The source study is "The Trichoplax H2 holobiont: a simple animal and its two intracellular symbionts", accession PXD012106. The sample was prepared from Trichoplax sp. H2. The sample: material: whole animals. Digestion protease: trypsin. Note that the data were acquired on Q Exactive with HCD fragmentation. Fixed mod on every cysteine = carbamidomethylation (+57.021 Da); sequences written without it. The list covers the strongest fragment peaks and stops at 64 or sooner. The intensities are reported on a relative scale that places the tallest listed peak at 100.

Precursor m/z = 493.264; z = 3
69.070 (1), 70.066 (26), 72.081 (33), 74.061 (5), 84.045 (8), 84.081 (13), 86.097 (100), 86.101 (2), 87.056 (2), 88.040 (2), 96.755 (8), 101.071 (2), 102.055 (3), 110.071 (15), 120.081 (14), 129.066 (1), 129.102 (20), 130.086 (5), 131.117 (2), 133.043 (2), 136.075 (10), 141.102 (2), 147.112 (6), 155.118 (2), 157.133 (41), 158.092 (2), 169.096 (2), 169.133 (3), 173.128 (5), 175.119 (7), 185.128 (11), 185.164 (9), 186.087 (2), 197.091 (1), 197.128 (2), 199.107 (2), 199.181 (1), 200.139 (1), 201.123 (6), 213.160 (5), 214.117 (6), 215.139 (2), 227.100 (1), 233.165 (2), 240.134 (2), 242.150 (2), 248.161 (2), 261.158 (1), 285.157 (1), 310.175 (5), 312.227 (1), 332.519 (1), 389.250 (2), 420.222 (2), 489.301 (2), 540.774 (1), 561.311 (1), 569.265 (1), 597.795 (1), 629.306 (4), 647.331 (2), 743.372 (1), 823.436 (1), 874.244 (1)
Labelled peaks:
72.081  V immonium
74.061  y1^2
84.045  Q-17 immonium
84.081  K-17 immonium
86.097  L/I immonium
87.056  N immonium
101.071  Q immonium
110.071  H immonium
120.081  F immonium
129.102  y1-18
130.086  y1-17
136.075  Y immonium
147.112  y1
157.133  a2
158.092  internal NA-28
185.128  b2
185.164  internal IV-28
186.087  internal NA
213.160  internal IV
214.117  internal VN
285.157  internal VNA
310.175  y2
420.222  y3-18
540.774  y9^2
597.795  y10^2
647.331  y11^2
Putative peptide: AIVNATSHVFQYK - 90%
Modified residues: none
Matched intensity: 74%
Protein: Bleomycin hydrolase (TRIADDRAFT_28626, B3S4M2)
Order taken from the database: A1-I2, A5-Q11